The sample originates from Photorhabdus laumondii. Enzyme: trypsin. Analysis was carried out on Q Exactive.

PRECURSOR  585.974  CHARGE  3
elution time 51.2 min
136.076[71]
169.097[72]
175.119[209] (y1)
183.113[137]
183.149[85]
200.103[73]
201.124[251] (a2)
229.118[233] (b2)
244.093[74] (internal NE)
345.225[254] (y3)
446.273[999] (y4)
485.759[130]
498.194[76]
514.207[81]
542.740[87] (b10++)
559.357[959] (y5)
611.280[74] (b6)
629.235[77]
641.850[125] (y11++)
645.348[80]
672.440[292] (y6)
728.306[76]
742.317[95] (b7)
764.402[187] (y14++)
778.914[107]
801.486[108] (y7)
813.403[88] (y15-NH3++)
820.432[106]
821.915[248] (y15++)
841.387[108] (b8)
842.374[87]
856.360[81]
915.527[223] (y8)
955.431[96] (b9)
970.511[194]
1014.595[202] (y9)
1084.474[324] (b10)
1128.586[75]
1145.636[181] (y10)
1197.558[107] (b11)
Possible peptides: {"LN[Deamidated]GSTHMVNELITGLR": "near certain"}
PTMs: deamidation on N2
Chemical formula: C74H126N22O25S
Monoisotopic mass: 1754.8985 Da
Cleavages seen: 12 of 15
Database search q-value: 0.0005
Measured neutral mass: 1754.900 Da
Stretches of unproven order: G3-T5, G14-L15